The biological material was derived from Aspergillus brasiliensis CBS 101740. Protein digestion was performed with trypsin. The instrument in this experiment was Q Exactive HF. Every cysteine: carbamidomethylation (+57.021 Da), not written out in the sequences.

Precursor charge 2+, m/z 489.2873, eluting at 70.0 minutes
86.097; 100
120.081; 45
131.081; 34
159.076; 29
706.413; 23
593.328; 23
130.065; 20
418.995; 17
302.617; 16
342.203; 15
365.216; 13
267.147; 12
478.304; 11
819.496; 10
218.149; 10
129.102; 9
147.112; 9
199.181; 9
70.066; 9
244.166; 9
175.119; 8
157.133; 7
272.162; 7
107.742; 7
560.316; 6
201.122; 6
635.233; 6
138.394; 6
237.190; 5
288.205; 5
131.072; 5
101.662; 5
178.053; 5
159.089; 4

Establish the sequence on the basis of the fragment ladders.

The precursor ion at m/z 489.2873 carries charge 2+, so its neutral mass is 976.560 Da.

The y-ion series, read from the C-terminus, with a start of 19.018 (water plus a proton):
y1 147.112: +128.094 = K
y2 218.149: +71.037 = A
y3 365.216: +147.067 = F
y4 478.304: +113.088 = L/I
y5 593.328: +115.024 = D
y6 706.413: +113.085 = L/I
y7 819.496: +113.083 = L/I
How far from the last y ion to MH+? 158.07 = a gap, perhaps A + S, or G + T

Stepping through the b ions from the N-terminus, beginning from a proton (1.007):
b2 159.076: +158.069 = a gap, perhaps A + S, or G + T
b3 272.162: +113.086 = L/I

Reading, N- to C-terminus: {158.069}LLDLFAK (unresolved stretches are given as masses). L stands for leucine or isoleucine, which have the same mass.

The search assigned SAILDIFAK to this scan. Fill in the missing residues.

158.069 Da is SA, whose residues add up to 158.069.
Peptide mass: 976.559 Da (calculated).

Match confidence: 0.99
Assignments:
86.097,imm L/I
120.081,imm F
129.102,y(1)-18
131.081,a(2)
147.112,y(1)
159.076,b(2)
201.122,y(2)-17
218.149,y(2)
244.166,a(3)
272.162,b(3)
342.203,internal-ILD
365.216,y(3)
478.304,y(4)
593.328,y(5)
706.413,y(6)
819.496,y(7)